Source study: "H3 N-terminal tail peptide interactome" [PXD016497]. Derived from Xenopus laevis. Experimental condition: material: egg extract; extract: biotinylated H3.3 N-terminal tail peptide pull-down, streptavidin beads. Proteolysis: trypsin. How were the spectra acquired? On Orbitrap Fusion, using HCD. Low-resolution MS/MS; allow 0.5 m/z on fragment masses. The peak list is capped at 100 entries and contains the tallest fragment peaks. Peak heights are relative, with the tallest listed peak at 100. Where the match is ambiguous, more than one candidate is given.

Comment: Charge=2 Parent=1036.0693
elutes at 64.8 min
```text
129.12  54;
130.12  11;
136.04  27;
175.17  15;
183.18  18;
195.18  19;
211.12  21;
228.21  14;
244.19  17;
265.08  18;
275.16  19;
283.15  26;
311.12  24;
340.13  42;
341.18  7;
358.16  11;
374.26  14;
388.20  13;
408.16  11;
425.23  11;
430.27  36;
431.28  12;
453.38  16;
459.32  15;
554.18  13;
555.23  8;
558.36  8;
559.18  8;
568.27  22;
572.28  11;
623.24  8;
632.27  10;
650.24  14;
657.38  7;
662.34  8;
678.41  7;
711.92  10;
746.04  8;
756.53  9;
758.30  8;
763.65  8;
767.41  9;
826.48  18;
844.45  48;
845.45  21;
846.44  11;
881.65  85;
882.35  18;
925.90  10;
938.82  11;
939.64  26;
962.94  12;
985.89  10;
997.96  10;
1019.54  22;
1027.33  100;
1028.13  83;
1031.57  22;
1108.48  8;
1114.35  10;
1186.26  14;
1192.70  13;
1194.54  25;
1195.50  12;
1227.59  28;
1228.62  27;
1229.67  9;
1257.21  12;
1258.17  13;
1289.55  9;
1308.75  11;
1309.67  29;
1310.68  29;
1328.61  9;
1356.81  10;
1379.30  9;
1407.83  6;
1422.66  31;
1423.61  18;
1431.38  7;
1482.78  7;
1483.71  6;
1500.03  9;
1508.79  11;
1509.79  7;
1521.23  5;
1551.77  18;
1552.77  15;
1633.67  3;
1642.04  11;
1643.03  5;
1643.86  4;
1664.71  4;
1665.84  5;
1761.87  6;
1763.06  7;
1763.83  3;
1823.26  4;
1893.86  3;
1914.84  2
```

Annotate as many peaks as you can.
175.17 is y1 +R, 430.27 is y3 +RV, 844.45 is y7, 1500.03 is y13, 195.18 is b2 +GH, 358.16 is b3 +Y, 459.32 is b4 +T, 572.28 is b5 +I, 1227.59 is b11, 826.48 is y7-H2O, 1482.78 is y13-NH3, 340.13 is b3-H2O, 554.18 is b5-H2O, 1508.79 is b14-H2O, 1027.33 is prec-H2O^2, 136.04 is Imm-Y, 431.28 is y3 isotope, 845.45 is y7 isotope, 1228.62 is b11 isotope, 1483.71 is y13-NH3 isotope

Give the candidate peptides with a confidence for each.
- GHYTIGKELIDSVLDRVR (0.98)

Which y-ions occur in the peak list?
y1, y3, y7 and y13.

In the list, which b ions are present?
b2, b3, b4, b5 and b11.

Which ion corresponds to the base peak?
The peak at m/z 1027.33 comes from prec-H2O^2, that is, the whole peptide after loss of water.

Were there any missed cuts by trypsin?
The missed-cleavage count is 2, with no cut after K7 and R16.